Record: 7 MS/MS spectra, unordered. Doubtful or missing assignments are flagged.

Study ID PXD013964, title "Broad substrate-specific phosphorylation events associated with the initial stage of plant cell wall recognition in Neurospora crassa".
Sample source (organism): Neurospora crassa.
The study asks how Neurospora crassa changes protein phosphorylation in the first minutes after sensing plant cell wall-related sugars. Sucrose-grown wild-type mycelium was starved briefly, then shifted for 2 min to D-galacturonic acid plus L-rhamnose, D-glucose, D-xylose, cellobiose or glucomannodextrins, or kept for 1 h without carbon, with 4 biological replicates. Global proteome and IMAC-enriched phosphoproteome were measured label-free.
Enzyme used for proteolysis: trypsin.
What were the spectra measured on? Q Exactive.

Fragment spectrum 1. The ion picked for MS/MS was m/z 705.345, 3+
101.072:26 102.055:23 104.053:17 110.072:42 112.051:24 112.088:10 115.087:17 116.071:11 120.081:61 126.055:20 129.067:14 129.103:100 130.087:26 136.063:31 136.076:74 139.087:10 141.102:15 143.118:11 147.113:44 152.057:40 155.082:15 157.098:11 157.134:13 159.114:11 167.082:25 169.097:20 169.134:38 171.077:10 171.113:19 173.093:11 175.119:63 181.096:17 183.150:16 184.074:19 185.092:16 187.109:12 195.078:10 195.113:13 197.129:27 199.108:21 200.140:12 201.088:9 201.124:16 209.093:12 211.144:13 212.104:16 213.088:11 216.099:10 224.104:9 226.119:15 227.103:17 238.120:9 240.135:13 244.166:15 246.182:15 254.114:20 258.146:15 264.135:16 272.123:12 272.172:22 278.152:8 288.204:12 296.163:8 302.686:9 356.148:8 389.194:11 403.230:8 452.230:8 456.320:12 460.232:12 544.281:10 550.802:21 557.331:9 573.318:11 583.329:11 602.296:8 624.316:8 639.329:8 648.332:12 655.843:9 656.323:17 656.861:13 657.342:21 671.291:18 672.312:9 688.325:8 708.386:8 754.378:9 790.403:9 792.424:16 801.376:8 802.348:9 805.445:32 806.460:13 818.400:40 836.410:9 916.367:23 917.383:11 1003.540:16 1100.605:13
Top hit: RYS(+79.97)ALMNPPPTPPTYTVK selected as M+1 (high, 95%)
Formula: C93H146N23O29PS; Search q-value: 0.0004; Protein match: Serine/threonine-protein kinase MAK (prk-8, Q1K5L2)
Fragment annotation:
y1 147.113
y2 246.182
y6 708.386
y7 805.445
y7++ 403.230
y9 1003.540
y10 1100.605
y10++ 550.802
b5 671.291
b7 916.367
y1-H2O 129.103
y1-NH3 130.087
b3-H3PO4 389.194
b4-H3PO4 460.232
b5-H3PO4 573.318
b7-H3PO4 818.400
internal PPT-H2O 278.152
internal PPT 296.163
imm(M) 104.053
imm(R-NH3) 112.088
imm(Y) 136.076

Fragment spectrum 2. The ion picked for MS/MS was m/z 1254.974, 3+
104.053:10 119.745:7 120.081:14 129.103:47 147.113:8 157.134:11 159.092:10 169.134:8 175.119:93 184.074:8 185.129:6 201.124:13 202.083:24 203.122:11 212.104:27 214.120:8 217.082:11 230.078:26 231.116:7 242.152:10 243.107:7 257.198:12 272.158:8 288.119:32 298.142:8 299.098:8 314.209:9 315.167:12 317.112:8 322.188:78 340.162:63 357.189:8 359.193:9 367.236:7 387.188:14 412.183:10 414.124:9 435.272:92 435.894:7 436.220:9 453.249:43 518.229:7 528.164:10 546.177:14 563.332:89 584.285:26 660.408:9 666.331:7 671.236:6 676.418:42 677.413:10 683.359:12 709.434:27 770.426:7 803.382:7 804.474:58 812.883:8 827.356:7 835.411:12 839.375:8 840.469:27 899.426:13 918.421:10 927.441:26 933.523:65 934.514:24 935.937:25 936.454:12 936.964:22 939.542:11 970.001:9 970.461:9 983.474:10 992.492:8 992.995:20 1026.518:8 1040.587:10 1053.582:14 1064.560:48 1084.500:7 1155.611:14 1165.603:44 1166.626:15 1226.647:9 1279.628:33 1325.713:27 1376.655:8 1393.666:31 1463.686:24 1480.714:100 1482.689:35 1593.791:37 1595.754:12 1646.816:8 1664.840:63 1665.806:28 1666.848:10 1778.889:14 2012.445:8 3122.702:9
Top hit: KKPNQLMVTDAVNDDNSIIALSNNTMEQLQLFR selected as M+2 (high, 90%) or KKPNQLMVTDAVNDDN(+0.98)SIIALSNNTMEQLQLFR selected as M+1 (very low, 5%)
Formula: C160H266N46O54S2; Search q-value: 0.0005; Protein match: Cell division control protein Cdc48 (NCU00018, U9W4Q2)
Fragment annotation for the first candidate:
y1 175.119
y2 322.188
y3 435.272
y4 563.332
y5 676.418
y6 804.474
y7 933.523
y8 1064.560
y9 1165.603
y10 1279.628
y11 1393.666
y12 1480.714
y13 1593.791
y14 1664.840
b2 257.198
b2++ 129.103
b6 709.434
b7 840.469
b8 939.542
b9 1040.587
b10 1155.611
b11 1226.647
b12 1325.713
b15++ 835.411
b17++ 935.937
b18++ 992.492
y11-NH3 1376.655
y12-NH3 1463.686
y14-H2O 1646.816
b17-NH3++ 927.441
b18-H2O++ 983.474
internal IA-CO 157.134
internal IA 185.129
internal VT 201.124
internal NS 202.083
internal MV-CO 203.122
internal PN 212.104
internal VN 214.120
internal TD 217.082
internal ND 230.078
internal MV 231.116
internal NQ 243.107
internal ALS 272.158
internal TDA 288.119
internal SII 314.209
internal NSI 315.167
internal PNQ 340.162
internal VTDA 387.188
internal PNQLM 584.285
imm(M) 104.053
imm(F) 120.081
b18++ isotope 992.995

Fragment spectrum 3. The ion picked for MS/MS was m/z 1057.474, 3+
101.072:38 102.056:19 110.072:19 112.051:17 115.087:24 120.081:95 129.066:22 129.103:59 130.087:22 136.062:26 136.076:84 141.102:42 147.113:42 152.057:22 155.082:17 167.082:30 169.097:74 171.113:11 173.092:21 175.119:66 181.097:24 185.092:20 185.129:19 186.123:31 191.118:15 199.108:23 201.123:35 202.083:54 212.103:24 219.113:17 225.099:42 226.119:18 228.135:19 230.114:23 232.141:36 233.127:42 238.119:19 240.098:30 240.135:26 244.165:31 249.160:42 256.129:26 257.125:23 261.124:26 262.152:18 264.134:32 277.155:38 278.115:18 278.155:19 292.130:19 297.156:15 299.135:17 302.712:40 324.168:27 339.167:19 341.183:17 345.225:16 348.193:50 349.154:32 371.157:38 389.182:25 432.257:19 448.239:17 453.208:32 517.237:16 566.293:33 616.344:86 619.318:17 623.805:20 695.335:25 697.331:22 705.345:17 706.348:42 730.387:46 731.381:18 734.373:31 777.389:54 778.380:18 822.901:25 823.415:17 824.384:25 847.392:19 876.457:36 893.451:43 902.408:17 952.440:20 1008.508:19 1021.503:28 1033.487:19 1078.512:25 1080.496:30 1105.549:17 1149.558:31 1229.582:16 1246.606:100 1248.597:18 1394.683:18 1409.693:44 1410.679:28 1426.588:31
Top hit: SHVELEEQQSS(+79.97)PTAATFPASDVASTAANSR selected as M+2 (low, 60%) or SHVELEEQQS(+79.97)SPTAATFPASDVASTAANSR selected as M+2 (very low, 35%) or SHVELEEQQSSPT(+79.97)AATFPASDVASTAANSR selected as M+2 (very low, 5%)
Protein match: PHD-type domain-containing protein (NCU00423, Q7RXT5)
Fragment annotation for the first candidate:
y1 175.119
y2 262.152
y6 619.318
y7 706.348
y8 777.389
y9 876.457
y11 1078.512
y12 1149.558
y13 1246.606
y13++ 623.805
y14++ 697.331
b2 225.099
b3 324.168
b4 453.208
b5 566.293
b6 695.335
b7 824.384
b8 952.440
b9 1080.496
y13-NH3 1229.582
b6-H2O++ 339.167
internal PAS-H2O 238.119
internal PAS 256.129
internal AAN 257.125
internal PTAA 341.183
internal PASD 371.157
imm(Q) 101.072
imm(E) 102.056
imm(H) 110.072
imm(F) 120.081

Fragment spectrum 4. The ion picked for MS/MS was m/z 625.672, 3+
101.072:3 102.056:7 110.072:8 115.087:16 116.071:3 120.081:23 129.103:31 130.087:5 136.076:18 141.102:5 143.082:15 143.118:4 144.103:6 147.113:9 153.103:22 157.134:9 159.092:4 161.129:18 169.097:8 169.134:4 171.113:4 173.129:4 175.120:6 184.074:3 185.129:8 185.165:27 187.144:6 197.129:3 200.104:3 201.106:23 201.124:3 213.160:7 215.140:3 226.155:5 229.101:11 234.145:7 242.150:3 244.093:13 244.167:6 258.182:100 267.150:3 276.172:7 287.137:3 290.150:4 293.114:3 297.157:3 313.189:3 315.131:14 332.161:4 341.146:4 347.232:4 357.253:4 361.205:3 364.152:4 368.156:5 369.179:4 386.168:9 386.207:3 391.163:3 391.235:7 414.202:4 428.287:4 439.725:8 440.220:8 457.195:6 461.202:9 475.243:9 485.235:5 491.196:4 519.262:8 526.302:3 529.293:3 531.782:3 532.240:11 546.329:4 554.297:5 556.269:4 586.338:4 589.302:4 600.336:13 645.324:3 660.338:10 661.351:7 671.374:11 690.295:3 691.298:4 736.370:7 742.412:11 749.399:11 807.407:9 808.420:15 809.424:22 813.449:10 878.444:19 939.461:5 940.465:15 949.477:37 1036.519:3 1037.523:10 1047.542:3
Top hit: no reliable match

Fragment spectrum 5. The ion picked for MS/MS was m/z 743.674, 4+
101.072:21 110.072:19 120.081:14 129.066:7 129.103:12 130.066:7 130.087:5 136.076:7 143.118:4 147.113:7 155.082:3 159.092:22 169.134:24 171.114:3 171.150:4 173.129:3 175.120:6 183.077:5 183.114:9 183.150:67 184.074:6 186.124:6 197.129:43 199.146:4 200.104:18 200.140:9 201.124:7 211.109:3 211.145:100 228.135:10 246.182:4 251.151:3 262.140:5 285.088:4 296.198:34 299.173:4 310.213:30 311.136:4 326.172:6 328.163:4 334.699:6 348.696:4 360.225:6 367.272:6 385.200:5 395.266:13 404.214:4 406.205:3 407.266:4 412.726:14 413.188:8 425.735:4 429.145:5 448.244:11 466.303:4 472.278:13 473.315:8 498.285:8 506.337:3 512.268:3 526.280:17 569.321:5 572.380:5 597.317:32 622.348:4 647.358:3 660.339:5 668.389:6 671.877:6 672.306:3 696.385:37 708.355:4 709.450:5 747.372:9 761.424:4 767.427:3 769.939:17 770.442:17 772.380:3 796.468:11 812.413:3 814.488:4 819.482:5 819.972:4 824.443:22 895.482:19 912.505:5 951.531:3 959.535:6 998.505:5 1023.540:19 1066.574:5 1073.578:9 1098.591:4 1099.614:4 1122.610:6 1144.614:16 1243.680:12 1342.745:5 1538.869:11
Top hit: GAFHLAVQAQVPIVPVVVANYSHVLNVK selected as M+2 (very high, 99%)
Formula: C139H221N37O35; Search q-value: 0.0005; Protein match: 1-acyl-sn-glycerol-3-phosphate acyltransferase (NCU00168, Q7RXP0)
Fragment annotation:
y1 147.113
y2 246.182
y3 360.225
y4 473.315
y5 572.380
y7 796.468
y8 959.535
y9 1073.578
y10 1144.614
y11 1243.680
y11++ 622.348
y12 1342.745
y12++ 671.877
y14 1538.869
y14++ 769.939
y15++ 819.482
b2 129.066
b5 526.280
b6 597.317
b7 696.385
b7++ 348.696
b8 824.443
b8++ 412.726
b9 895.482
b9++ 448.244
b10 1023.540
b10++ 512.268
b11 1122.610
y1-H2O 129.103
y1-NH3 130.087
y14-NH3++ 761.424
b8-NH3++ 404.214
a2 101.072
a5 498.285
a6 569.321
a7 668.389
internal VPV 296.198
internal AVQ 299.173
internal VPI 310.213
internal QAQ 328.163
internal VPVV 395.266
internal PIVP 407.266
internal PVVVA 466.303
internal PIVPV 506.337
imm(H) 110.072
imm(F) 120.081
imm(Y) 136.076
y14++ isotope 770.442

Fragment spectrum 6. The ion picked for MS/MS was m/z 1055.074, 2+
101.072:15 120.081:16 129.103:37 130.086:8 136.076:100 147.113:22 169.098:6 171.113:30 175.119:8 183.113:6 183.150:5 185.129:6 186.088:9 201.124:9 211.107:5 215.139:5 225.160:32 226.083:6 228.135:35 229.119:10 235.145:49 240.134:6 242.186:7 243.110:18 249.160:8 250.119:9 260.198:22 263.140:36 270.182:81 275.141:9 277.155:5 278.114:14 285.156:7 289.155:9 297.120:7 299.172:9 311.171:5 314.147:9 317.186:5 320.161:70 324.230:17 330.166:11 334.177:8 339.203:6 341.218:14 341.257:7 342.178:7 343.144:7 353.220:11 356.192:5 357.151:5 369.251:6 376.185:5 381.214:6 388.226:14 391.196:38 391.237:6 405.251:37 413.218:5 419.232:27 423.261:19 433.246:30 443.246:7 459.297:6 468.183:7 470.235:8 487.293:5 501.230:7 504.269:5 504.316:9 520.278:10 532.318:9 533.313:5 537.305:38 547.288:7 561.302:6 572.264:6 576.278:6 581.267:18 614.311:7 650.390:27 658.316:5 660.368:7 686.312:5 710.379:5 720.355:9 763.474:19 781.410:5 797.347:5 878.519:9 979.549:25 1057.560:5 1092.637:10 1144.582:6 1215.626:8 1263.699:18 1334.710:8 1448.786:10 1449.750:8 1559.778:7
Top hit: IGVYVQNAGNITDIINYIK selected as M+1 (high, 95%)
Formula: C96H154N24O29; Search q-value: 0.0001; Protein match: Histidine--tRNA ligase, mitochondrial (NCU06914, Q7S3D9)
Fragment annotation:
y1 147.113
y2 260.198
y3 423.261
y4 537.305
y5 650.390
y6 763.474
y8 979.549
y9 1092.637
y11 1263.699
y13 1448.786
b2 171.113
b3 270.182
b4 433.246
b5 532.318
b6 660.368
y1-H2O 129.103
y1-NH3 130.086
y3-H2O 405.251
y4-NH3 520.278
a3 242.186
a5 504.316
internal NAG 243.110
internal GNI 285.156
internal QNA 314.147
internal GVY 320.161
internal ITD 330.166
internal IIN 341.218
internal VQN 342.178
internal AGNI 356.192
internal NAGN 357.151
internal YVQ 391.196
internal VQNA 413.218
internal GVYV 419.232
imm(Q) 101.072
imm(Y) 136.076

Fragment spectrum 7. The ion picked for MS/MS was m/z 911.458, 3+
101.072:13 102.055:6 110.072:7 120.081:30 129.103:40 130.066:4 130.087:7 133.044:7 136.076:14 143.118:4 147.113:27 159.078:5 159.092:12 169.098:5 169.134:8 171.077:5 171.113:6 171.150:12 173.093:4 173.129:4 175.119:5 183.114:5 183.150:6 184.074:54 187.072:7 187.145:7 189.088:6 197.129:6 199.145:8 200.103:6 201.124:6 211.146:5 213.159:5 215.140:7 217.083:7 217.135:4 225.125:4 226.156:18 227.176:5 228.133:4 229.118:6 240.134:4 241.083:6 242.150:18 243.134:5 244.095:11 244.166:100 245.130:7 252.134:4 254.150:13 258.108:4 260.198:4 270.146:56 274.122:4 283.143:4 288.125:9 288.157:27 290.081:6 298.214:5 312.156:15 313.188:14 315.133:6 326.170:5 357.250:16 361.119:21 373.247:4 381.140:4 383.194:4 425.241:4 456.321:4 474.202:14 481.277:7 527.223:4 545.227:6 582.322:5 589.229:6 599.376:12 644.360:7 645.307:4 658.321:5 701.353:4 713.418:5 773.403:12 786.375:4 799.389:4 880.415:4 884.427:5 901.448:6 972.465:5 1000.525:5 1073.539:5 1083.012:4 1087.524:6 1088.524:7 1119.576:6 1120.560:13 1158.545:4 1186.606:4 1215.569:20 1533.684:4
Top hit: TSVIQALC(+57.02)EALDTLGADAQETGEIPK selected as M+2 (very high, 99%)
Formula: C115H192N30O44S; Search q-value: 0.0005; Protein match: AAA+ ATPase domain-containing protein (NCU06393, Q7S9F4)
Fragment annotation:
y1 147.113
y2 244.166
y3 357.250
y6 644.360
y7 773.403
y8 901.448
y10 1087.524
y11 1158.545
y12 1215.569
b2 189.088
b3 288.157
b7 713.418
b10 1073.539
b11 1186.606
y1-H2O 129.103
y1-NH3 130.087
y2-H2O 226.156
y8-NH3 884.427
b2-H2O 171.077
b3-H2O 270.146
b6-H2O 582.322
internal LGA 242.150
internal ADA 258.108
internal IQA 313.188
internal C(+57.02)EA 361.119
internal ALC(+57.02)E 474.202
imm(Q) 101.072
imm(E) 102.055
imm(C(cam)) 133.044
y10 isotope 1088.524